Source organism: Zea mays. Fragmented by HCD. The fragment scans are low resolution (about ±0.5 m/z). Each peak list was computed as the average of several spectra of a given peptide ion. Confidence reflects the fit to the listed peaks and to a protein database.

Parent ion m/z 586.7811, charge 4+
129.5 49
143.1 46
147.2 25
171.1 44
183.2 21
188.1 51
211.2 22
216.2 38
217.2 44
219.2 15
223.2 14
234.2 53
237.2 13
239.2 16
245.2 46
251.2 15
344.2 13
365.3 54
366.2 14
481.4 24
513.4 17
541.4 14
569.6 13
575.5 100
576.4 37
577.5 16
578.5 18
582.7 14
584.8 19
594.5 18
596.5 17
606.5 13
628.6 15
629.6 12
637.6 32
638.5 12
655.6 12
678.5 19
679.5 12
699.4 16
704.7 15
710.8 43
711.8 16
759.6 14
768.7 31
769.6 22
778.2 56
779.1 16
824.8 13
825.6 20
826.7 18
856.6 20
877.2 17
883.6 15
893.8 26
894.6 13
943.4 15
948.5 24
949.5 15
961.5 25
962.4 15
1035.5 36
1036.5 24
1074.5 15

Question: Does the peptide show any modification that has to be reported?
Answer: Modifications to report: none.

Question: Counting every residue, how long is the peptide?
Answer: Residue count: 21.

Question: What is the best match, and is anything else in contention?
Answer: NTPFVHIFDTHSGSNDPIMSK
Certainty: 99%

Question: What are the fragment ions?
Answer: 147.2 = y(1), 234.2 = y(2), 365.3 = y(3), 183.2 = y(3)²⁺, 575.5 = y(5), 948.5 = y(9), 1035.5 = y(10), 637.6 = y(12)²⁺, 768.7 = y(14)²⁺, 824.8 = y(15)²⁺, 893.8 = y(16)²⁺, 710.8 = y(19)³⁺, 216.2 = b(2), 655.6 = b(11)²⁺, 541.4 = b(5)-H2O, 188.1 = a(2), 678.5 = b(6)-H2O or y(18)³⁺, 582.7 = p-H2O⁴⁺, 366.2 = y(3)+i, 576.4 = y(5)+i, 949.5 = y(9)+i, 1036.5 = y(10)+i